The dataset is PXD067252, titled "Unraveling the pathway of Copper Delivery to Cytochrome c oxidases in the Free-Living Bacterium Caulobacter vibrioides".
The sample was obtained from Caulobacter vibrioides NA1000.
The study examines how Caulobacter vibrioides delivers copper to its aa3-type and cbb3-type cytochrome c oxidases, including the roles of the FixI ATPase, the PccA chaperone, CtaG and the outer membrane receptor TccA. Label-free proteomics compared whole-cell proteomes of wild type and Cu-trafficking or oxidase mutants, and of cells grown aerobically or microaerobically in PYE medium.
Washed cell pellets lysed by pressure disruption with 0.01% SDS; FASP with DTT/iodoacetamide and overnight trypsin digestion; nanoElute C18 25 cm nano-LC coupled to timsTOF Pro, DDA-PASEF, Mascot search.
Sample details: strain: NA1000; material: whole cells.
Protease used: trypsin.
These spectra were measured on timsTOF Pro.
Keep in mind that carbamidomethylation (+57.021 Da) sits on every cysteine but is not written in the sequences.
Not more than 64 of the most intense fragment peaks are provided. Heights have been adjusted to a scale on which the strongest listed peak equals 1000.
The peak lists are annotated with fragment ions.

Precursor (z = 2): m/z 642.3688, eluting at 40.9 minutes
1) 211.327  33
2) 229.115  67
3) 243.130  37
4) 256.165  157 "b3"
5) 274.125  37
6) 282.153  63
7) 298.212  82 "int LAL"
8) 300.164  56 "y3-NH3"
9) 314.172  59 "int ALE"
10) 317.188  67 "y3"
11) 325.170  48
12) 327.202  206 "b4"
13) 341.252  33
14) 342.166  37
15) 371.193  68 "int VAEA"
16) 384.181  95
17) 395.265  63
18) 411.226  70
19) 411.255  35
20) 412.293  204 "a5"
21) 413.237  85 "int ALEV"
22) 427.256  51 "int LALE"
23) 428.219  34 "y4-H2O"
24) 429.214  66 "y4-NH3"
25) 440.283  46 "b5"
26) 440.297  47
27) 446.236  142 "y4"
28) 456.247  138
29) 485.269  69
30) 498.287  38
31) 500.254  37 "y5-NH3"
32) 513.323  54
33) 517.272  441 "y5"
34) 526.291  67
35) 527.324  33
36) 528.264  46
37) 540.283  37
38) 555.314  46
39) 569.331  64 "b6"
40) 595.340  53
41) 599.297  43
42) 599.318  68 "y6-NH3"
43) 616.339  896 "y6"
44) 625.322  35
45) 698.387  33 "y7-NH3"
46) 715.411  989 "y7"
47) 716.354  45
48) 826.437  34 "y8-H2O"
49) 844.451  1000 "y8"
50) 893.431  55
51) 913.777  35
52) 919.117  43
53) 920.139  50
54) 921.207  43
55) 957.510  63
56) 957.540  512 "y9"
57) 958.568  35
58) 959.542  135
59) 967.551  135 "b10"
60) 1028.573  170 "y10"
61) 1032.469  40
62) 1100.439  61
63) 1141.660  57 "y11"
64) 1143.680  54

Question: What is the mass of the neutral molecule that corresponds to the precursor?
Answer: The neutral mass is 1282.723 Da, from (m/z − 1.00728) × 2.

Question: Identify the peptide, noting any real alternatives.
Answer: AALALEVVAEAAR [0.99]

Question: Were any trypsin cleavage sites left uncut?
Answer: Zero missed sites.

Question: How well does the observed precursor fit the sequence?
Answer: Theoretical m/z 642.3695; mass error -1.1 ppm.